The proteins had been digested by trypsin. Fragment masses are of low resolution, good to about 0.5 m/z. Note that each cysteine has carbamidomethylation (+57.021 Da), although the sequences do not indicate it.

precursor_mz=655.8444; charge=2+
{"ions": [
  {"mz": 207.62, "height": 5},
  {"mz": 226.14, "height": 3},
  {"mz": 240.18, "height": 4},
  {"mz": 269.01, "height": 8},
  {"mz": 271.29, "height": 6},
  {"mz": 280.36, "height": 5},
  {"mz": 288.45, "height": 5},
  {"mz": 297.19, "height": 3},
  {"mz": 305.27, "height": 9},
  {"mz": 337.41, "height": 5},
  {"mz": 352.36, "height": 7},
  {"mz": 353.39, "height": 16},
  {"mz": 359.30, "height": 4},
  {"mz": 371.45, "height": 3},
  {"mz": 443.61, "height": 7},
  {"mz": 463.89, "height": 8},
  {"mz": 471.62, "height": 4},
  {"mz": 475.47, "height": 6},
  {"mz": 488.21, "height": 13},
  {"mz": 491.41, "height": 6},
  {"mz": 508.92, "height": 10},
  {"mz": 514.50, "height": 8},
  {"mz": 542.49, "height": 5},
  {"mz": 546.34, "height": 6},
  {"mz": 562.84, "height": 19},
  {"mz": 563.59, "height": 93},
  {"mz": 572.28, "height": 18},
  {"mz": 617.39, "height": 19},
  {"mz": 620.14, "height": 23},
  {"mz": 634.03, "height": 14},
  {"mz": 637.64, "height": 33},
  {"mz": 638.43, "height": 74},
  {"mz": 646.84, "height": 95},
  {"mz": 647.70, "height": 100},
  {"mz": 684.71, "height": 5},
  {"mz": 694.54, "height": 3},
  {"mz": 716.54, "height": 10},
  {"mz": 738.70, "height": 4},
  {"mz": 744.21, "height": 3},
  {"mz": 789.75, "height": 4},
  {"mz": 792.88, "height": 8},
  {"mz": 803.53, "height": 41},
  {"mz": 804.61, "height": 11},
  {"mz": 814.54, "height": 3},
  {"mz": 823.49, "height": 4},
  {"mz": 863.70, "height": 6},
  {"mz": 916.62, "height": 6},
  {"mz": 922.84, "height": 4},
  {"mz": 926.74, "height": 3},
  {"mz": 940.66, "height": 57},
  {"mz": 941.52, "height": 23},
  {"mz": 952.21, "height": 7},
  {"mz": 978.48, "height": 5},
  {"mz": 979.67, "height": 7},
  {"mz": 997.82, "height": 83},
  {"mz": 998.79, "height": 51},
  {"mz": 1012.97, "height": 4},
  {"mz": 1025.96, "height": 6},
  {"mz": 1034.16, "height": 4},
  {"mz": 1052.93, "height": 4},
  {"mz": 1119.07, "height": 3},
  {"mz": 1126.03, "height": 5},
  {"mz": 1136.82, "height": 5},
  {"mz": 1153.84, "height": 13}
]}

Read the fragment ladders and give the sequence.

The precursor has m/z 655.8444 and charge 2+, which gives a neutral mass of 1309.674 Da.

In the y series, reading runs from the C-terminus and begins at water plus a proton (19.018):
y2 288.45: +269.43 = a gap (could be L/I + R, in either order)
y3 359.30: +70.85 = A
y4 488.21: +128.91 = E
y5 617.39: +129.18 = E
y6 716.54: +99.15 = V
y7 803.53: +86.99 = S
y8 940.66: +137.13 = H
y9 997.82: +57.16 = G
How far from the last y ion to MH+? 312.86 = an unresolved gap

b ladder, read from the N-terminal end, beginning with a proton (1.007):
b(n) 371.45: +370.44 = an unresolved gap
b(n) 694.54: +323.09 = a gap (could be C(+57.02) + Y, or H + W, in either order)
b(n) 823.49: +128.95 = E
b(n) 1136.82: +313.33 = an unresolved gap
MH+ - H2O - last b ion: 155.85 = R

From b 1136.82, y 288.45 and the neutral mass: 113.58 = L/I

These singly charged ions give only part of the sequence: {312.86}GHSVEEALR. I and L are not distinguished.

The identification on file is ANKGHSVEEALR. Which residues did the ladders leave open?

Gap 312.86 -> ANK (313.175)
Total: 1309.674 Da calculated, 1309.674 Da from the precursor.

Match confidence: 99%
Labelled peaks: y2-NH3 (271.29) | y2 (288.45) | b3-NH3 (297.19) | b4-H2O (353.39) | y3 (359.30) | b4 (371.45) | y4 (488.21) | b5-NH3 (491.41) | y10(2+) (563.59) | y5 (617.39) | parent-H2O(2+) (646.84) | b7 (694.54) | y6 (716.54) | y7 (803.53) | y7 13C (804.61) | b8 (823.49) | y8 (940.66) | y8 13C (941.52) | y9-H2O (979.67) | y9 (997.82) | y9 13C (998.79) | b11 (1136.82)